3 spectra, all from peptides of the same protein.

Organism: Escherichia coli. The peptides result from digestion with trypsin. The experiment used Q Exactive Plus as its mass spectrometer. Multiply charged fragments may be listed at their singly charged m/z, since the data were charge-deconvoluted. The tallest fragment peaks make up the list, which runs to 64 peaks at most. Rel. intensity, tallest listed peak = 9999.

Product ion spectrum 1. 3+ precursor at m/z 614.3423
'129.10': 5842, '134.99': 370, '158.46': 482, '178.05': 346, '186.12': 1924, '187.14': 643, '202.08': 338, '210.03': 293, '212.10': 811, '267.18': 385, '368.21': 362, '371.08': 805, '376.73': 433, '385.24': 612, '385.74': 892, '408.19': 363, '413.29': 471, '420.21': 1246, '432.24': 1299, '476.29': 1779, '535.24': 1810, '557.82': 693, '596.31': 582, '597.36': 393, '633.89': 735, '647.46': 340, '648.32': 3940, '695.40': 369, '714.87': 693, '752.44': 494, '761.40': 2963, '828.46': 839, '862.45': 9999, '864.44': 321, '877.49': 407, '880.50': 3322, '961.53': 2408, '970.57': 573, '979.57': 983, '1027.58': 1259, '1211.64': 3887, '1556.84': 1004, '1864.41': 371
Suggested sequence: GKVKPNQQVTIIDSEGK
Estimated confidence: high
What each peak is: 862.45 y8; 129.10 y1-H2O; 648.32 y6; 880.50 b8; 761.40 y7; 961.53 y9; 186.12 b2; 535.24 y5; 432.24 b8-NH3²⁺; 420.21 y4; 1556.84 y14; 979.57 b9; 828.46 y15²⁺; 212.10 internal PN; 714.87 y13²⁺; 752.44 b7; 413.29 b4; 376.73 b7²⁺; 597.36 b11²⁺; 267.18 b3-H2O; 368.21 b7-NH3²⁺

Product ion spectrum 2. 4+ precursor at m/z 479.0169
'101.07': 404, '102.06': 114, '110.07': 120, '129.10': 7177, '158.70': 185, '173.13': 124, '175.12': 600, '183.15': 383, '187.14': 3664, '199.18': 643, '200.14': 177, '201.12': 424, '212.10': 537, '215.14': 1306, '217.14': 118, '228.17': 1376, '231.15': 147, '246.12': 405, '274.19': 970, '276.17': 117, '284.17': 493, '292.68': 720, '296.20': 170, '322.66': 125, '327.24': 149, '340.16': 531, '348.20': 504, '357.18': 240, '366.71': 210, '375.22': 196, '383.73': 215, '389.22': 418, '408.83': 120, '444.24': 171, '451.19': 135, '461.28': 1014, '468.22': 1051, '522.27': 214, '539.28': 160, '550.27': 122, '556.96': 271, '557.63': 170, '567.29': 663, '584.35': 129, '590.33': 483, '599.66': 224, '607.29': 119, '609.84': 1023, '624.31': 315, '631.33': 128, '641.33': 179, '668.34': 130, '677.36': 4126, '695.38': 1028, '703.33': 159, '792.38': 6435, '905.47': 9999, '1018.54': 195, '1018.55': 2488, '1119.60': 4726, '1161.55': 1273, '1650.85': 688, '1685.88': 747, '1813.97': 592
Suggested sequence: VKPNQQVTIIDSEGKTR
Estimated confidence: high
What each peak is: 905.47 y8; 792.38 y7; 1119.60 y10; 677.36 y6; 187.14 internal TI-CO; 1018.55 y9; 228.17 b2; 215.14 internal TI; 468.22 internal PNQQ; 695.38 b6; 609.84 y11²⁺; 461.28 y4; 1685.88 y15; 175.12 y1; 1813.97 y16; 212.10 internal PN; 340.16 internal PNQ; 348.20 b6²⁺; 284.17 b5²⁺; 590.33 y5; 201.12 internal VT; 389.22 b7-NH3²⁺; 101.07 Imm-Q; 444.24 y8-H2O²⁺; 231.15 y4²⁺; 668.34 internal PNQQVT; 173.13 internal VT-CO; 276.17 y2; 102.06 Imm-E

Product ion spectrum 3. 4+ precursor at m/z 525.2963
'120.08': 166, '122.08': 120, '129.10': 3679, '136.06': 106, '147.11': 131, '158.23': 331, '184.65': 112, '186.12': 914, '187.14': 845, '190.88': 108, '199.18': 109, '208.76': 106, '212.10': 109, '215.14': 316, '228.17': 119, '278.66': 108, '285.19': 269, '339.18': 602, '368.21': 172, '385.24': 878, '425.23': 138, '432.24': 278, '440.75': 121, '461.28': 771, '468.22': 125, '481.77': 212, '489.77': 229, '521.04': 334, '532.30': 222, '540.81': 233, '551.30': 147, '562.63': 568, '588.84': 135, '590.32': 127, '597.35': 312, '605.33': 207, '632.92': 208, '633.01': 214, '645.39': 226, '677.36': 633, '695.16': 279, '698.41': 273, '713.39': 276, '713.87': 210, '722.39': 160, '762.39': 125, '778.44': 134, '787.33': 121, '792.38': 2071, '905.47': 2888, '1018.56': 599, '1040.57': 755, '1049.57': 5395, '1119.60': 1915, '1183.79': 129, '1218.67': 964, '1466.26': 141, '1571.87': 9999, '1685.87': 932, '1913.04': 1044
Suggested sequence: GKVKPNQQVTIIDSEGKTR
Estimated confidence: high
What each peak is: 905.47 y8; 792.38 y7; 1119.60 y10; 1913.04 y17; 1218.67 y11; 1685.87 y15; 186.12 b2; 461.28 y4; 677.36 y6; 339.18 y6²⁺; 1018.56 y9; 562.63 y15³⁺; 521.04 precursor-NH3⁴⁺; 597.35 b11²⁺; 432.24 b8-NH3²⁺; 285.19 b3; 540.81 b10²⁺; 532.30 b10-NH3²⁺; 481.77 b9-NH3²⁺; 605.33 y16³⁺; 368.21 b7-NH3²⁺; 551.30 y10-H2O²⁺; 588.84 b11-NH3²⁺; 590.32 y5; 468.22 internal PNQQ; 440.75 b8²⁺

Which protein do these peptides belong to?
Large ribosomal subunit assembly factor BipA (bipA, P0A3B3).

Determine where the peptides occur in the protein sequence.
GKVKPNQQVTIIDSEGK (229-245), GKVKPNQQVTIIDSEGKTR (229-247), VKPNQQVTIIDSEGKTR (231-247).

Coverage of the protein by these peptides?
3% (19 of 607 residues).